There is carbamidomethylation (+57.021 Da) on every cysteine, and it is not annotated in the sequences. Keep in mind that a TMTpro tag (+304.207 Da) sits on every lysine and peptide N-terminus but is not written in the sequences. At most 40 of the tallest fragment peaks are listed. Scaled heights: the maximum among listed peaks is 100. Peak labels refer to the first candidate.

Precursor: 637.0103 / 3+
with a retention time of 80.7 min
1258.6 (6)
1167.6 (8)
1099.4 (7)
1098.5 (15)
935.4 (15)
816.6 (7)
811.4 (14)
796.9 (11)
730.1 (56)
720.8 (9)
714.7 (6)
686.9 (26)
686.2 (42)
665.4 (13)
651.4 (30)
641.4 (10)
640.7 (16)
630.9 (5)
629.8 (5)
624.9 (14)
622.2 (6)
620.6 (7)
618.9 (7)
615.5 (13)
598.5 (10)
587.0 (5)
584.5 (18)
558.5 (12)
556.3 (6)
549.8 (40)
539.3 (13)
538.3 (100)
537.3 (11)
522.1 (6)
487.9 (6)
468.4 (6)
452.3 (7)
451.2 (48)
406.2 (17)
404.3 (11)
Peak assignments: y1 at 451.2 | y2 at 538.3 | y3 at 651.4 | y4 at 811.4 | y4^2+ at 406.2 | y5^2+ at 487.9 | b1 at 404.3 | b7 at 935.4 | b7^2+ at 468.4 | b8 at 1098.5 | b8^2+ at 549.8 | b9 at 1258.6 | b9^2+ at 629.8 | b10^2+ at 686.2 | b11^2+ at 730.1 | b11-H2O^2+ at 720.8 | y1 iso1 at 452.3 | y2 iso1 at 539.3 | b8 iso1 at 1099.4
Sequence: VSLCGGGYCISK
Posterior probability: 99%
Runners-up: n/a
Elemental formula: C70[13C]14H139N17[15N]4O24S2; Mass error: -0.2 ppm; Intensity explained: 67%; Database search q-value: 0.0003; From protein: Retinol dehydrogenase 7 (Rdh7, O88451); Residues: 168-179; Measured neutral mass: 1908.009 Da; Residues whose order the peaks leave open: S2-G7

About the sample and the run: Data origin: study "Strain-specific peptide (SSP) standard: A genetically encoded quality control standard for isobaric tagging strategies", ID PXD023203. Taxon: Mus musculus. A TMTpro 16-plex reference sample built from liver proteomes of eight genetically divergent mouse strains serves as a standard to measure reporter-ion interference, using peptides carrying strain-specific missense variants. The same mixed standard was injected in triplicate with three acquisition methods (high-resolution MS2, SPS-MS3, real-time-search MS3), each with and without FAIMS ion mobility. Digest: trypsin. Spectra from Orbitrap Eclipse, fragmentation method CID. Fragment m/z values are accurate only to about 0.5.